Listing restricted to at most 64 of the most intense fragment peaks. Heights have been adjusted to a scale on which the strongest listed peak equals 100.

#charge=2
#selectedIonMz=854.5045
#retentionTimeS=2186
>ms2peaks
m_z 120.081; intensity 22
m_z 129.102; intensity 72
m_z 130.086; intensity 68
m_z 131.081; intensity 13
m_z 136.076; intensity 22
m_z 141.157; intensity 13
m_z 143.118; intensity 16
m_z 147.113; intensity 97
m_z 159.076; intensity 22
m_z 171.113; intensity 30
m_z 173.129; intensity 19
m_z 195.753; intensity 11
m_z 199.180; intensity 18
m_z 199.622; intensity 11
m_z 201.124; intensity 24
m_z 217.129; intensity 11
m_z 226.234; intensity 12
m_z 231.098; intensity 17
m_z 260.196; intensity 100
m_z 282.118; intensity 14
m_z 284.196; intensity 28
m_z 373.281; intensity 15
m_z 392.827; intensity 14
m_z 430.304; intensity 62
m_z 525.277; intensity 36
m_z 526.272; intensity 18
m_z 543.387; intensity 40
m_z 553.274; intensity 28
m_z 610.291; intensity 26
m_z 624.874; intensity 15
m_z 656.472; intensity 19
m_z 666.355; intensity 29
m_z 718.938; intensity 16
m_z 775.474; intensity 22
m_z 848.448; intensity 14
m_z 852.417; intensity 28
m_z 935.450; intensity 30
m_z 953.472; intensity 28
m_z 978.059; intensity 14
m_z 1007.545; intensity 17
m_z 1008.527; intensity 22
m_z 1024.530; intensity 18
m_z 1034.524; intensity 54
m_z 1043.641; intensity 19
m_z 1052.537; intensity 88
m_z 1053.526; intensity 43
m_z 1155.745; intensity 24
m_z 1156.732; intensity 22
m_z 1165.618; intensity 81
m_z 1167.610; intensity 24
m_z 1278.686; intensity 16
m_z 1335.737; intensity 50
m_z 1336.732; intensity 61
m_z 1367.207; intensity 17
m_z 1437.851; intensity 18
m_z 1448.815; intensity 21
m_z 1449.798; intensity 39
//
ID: SALSGHLE(cam)TVILGLLK (confidence 90%)
PTMs: carbamidomethylation on E8; Mass error: +0.8 ppm; Bonds covered: 12 of 15; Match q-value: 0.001; Species: Mus musculus
Peak labels:
ion	m/z
y1	147.113
y2	260.196
y3	373.281
y4	430.304
y5	543.387
y6	656.472
y10	1155.745
y13++	718.938
y14++	775.474
b2	159.076
b6	553.274
b7	666.355
b8	852.417
b9	953.472
b10	1052.537
b11	1165.618
b12	1278.686
b13	1335.737
b14	1448.815
y1-H2O	129.102
y1-NH3	130.086
b9-H2O	935.450
b10-H2O	1034.524
a2	131.081
a6	525.277
int. LG-CO	143.118
int. LG	171.113
int. LS-CO	173.129
int. LS	201.124
int. SGH	282.118
int. ILG	284.196
b13 iso1	1336.732

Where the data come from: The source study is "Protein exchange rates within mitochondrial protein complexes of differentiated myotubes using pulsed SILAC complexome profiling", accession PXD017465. Organism(s): Mus musculus. Differentiated mouse C2C12 myotubes were pulse-labelled with heavy SILAC amino acids for 6 or 7 hours. Mitochondrial complexes were separated by blue native PAGE and the gel was cut into 48 slices, to measure protein exchange rates within mitochondrial complexes. Experimental condition: strain: C2C12; material: differentiated myotubes, mitochondrial fraction; treatment: pulsed SILAC heavy arginine and lysine; time: 6 hours labelling. Protease used: trypsin. Acquired on Q Exactive with HCD.